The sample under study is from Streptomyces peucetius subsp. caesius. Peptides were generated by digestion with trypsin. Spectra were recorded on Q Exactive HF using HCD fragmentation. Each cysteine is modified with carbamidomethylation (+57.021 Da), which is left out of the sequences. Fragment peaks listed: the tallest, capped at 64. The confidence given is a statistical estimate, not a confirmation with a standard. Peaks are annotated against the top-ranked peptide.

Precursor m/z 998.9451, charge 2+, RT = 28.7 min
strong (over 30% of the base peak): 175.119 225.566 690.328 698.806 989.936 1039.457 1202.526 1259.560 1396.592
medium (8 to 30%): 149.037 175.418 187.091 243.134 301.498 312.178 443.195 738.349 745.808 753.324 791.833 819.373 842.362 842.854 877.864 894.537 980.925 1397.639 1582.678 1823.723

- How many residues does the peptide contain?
  Peptide length = 18 residues.

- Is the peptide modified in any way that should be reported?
  No, nothing to report.

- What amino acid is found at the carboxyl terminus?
  R = arginine.

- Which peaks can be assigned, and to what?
  175.119 y1
312.178 y2
690.328 y6
819.373 y7
1039.457 y9
1202.526 y10
1259.560 y11
1396.592 y12
698.806 y12^2
1582.678 y14
791.833 y14^2
842.362 y15^2
243.134 b2
738.349 b7
989.936 precursor-18^2

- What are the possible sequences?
  ELATGEHGYGYEGSSFHR
Match probability: 99%